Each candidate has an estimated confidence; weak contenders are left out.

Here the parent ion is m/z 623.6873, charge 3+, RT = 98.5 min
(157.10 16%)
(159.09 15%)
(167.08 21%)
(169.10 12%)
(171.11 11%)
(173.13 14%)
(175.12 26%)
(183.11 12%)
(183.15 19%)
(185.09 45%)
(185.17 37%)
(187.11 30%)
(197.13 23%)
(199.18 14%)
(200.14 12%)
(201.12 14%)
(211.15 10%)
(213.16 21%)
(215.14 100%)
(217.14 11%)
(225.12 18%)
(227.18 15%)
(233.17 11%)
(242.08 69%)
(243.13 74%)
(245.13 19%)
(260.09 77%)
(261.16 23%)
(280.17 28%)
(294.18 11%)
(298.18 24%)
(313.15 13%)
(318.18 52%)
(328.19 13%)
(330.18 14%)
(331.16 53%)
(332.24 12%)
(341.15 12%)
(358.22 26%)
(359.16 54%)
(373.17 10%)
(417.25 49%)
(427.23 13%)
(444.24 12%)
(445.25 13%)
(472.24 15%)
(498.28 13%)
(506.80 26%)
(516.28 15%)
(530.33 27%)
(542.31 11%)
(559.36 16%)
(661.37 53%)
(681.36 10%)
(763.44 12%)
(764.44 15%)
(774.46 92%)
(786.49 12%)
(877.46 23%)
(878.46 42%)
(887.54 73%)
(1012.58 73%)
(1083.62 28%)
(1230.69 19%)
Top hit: ELVPSIFAPENLNIKK[Carbamidomethyl] (0.35); ELVPSIFAPENLNIK[Carbamidomethyl]K (0.05)
The fragments leave the site open.
Observed mass: 1868.040 Da
Peak assignments under the best match: 215.14 a2, 243.13 b2, 1012.58 y8, 187.11 y1-NH3, 1083.62 y9, 280.17 int. PSI-H2O, 506.80 y8++, 298.18 int. PSI, 1230.69 y10, 225.12 b2-H2O, 559.36 y4, 764.44 y13++, 516.28 int. PSIFA, 498.28 y8-NH3++, 445.25 int. PSIF, 341.15 int. PEN, 786.49 y6, 332.24 y2, 542.31 y9++, 681.36 int. PENLNI

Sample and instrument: The sample was taken from Bombyx mori. The proteins underwent trypsin digestion. Run on Orbitrap Exploris 480, fragmented with HCD.